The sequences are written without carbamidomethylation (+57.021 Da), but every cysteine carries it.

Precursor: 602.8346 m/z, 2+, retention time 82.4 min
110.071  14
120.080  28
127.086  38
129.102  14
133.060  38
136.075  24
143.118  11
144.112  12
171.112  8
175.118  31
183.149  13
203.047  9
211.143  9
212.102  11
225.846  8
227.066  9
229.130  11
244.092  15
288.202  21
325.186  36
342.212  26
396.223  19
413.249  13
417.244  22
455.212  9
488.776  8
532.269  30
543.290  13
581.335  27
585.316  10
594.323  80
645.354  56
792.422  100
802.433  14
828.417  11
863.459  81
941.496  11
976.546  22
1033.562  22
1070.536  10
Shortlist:
#1 (+43.01)-KGLAFLDELR (favoured)
#2 K(+43.01)GLAFLDELR (outside chance)
The doubt is over which residue is modified.
Protein match: AT-rich interactive domain-containing protein 2 (ARID2, Q68CP9)
Location: 15-24
Protein's organism: Homo sapiens
Observed mass: 1203.655 Da
What each peak is under the best match:
110.071  14 n/a
120.080  28 immonium F
127.086  38 n/a
129.102  14 n/a
133.060  38 n/a
136.075  24 n/a
143.118  11 GL-CO internal
144.112  12 a1
171.112  8 GL internal
175.118  31 y1
183.149  13 n/a
203.047  9 n/a
211.143  9 n/a
212.102  11 b2-NH3
225.846  8 n/a
227.066  9 n/a
229.130  11 b2
244.092  15 n/a
288.202  21 y2
325.186  36 b3-NH3
342.212  26 b3
396.223  19 b4-NH3
413.249  13 b4
417.244  22 y3
455.212  9 n/a
488.776  8 y8++
532.269  30 y4
543.290  13 b5-NH3
581.335  27 n/a
585.316  10 n/a
594.323  80 precursor-NH3++
645.354  56 y5
792.422  100 y6
802.433  14 n/a
828.417  11 n/a
863.459  81 y7
941.496  11 n/a
976.546  22 y8
1033.562  22 y9
1070.536  10 n/a

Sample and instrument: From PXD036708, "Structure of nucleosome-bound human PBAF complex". Sample organism: Homo sapiens. Experimental condition: strain: Expi293F; material: purified recombinant PBAF complex bound to acetylated nucleosome; treatment: DSS cross-linking with ADP-BeF3. Proteins were subjected to digestion with trypsin. For these measurements the instrument was Q Exactive and fragmentation was done by HCD.